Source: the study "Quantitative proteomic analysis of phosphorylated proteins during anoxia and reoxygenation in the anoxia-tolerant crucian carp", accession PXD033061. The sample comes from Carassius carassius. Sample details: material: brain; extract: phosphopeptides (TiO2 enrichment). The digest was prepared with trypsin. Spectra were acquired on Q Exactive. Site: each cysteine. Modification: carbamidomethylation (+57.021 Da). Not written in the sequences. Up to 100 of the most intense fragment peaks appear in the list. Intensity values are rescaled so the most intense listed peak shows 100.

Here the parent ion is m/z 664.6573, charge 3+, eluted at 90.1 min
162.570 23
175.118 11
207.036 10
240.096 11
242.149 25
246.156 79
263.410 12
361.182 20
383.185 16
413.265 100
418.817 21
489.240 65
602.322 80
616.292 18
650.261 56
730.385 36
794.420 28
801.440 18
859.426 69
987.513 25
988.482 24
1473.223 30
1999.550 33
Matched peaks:
  175.118 y1
  246.156 y2
  361.182 y3
  489.240 y4
  602.322 y5
  730.385 y6
  859.426 y7
  242.149 b2
  794.420 b7-H3PO4
Likeliest peptide: LQQQNS(ph)ILQEQLQDAR
Assignment confidence: confident, 99%
Also possible: none in contention
Calculated mass: 1990.9473 Da
Precursor mass error: +1.4 ppm
Intensity explained: 51%
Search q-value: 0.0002
Precursor neutral mass: 1990.950 Da
Order taken from the database: L1-Q2, Q3-Q9